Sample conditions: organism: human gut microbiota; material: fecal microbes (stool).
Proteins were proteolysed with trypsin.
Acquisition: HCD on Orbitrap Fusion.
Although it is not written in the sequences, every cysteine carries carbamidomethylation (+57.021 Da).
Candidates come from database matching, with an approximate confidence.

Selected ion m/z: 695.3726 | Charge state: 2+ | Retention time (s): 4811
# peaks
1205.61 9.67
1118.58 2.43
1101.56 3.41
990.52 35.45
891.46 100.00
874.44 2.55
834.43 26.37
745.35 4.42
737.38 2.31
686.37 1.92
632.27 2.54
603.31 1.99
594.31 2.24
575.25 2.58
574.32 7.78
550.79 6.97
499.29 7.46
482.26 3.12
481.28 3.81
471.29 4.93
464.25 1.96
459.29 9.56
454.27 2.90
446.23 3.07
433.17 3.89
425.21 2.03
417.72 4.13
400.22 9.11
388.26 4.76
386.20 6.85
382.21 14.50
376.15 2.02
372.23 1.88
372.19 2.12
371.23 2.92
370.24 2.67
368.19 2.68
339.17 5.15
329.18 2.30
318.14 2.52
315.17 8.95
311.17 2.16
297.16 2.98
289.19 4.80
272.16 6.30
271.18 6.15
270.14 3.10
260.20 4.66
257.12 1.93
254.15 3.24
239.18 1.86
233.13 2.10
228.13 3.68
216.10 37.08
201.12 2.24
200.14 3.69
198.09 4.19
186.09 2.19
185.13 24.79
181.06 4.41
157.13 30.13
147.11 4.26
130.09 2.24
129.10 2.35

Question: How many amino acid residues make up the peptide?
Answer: 13 residues long.

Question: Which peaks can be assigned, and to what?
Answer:
147.11,y1
260.20,y2
388.26,y3
459.29,y4
574.32,y5
737.38,y6
834.43,y7
417.72,y7^2
891.46,y8
446.23,y8^2
990.52,y9
1118.58,y10
1205.61,y11
603.31,y11^2
185.13,b2
272.16,b3
400.22,b4
499.29,b5
129.10,y1-H2O
130.09,y1-NH3
370.24,y3-H2O
371.23,y3-NH3
1101.56,y10-NH3
550.79,y10-H2O^2
594.31,y11-H2O^2
254.15,b3-H2O
382.21,b4-H2O
481.28,b5-H2O
482.26,b5-NH3
157.13,a2
372.23,a4
471.29,a5
686.37,precursor-H2O^2
198.09,int(SQ-H2O)
200.14,int(QV-CO)
201.12,int(LS)
216.10,int(SQ)
228.13,int(QV)
297.16,int(SQV-H2O)
311.17,int(LSQ-H2O)
315.17,int(SQV)
318.14,int(GPY)
329.18,int(LSQ)
372.19,int(SQVG)
376.15,int(PYD)
433.17,int(GPYD)
575.25,int(PYDAQ)

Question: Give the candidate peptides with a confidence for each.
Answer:
  ALSQVGPYDAQLK (high)